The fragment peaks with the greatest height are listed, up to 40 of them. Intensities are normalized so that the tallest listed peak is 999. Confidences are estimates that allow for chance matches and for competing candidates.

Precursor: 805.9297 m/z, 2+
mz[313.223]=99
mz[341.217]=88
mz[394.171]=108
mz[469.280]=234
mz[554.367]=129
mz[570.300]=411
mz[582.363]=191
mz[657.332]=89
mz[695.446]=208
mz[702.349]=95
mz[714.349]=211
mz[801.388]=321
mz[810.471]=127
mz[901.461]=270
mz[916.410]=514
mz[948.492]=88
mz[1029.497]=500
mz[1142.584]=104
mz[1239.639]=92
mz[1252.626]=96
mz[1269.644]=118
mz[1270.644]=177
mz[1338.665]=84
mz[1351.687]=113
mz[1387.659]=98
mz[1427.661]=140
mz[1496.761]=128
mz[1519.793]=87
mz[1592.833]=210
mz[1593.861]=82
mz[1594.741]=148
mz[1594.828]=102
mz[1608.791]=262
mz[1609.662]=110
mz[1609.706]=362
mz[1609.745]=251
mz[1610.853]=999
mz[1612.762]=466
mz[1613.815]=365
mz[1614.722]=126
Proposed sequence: LAGVQILN(deam)SGSPGGSPR
Match confidence: firm
Mods: deamidation on N8
Theoretical neutral mass: 1609.8424 Da
Explained intensity: 55%
Backbone bonds with an ion: 8 of 16
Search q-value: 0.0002
Measured neutral mass: 1609.845 Da
Peak assignments:
| m/z | ion |
|---|---|
| 570.300 | y6 |
| 657.332 | y7 +S |
| 714.349 | y8 +G |
| 801.388 | y9 +S |
| 916.410 | y10 +N(deam) |
| 1029.497 | y11 +L |
| 1142.584 | y12 +I |
| 1270.644 | y13 +Q |
| 341.217 | b4 |
| 469.280 | b5 +Q |
| 582.363 | b6 +I |
| 695.446 | b7 +L |
| 810.471 | b8 +N(deam) |
| 1252.626 | y13-H2O |
| 1351.687 | y14-H2O |
| 313.223 | a4 |
| 554.367 | a6 |
| 1610.853 | p |

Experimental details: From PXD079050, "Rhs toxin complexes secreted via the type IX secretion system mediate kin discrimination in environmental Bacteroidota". The sample derives from Chryseobacterium nematophagum. Sample details: material: culture supernatant (secreted proteins); time: overnight culture; extract: TCA precipitation. Enzyme: trypsin. Spectra from timsTOF HT.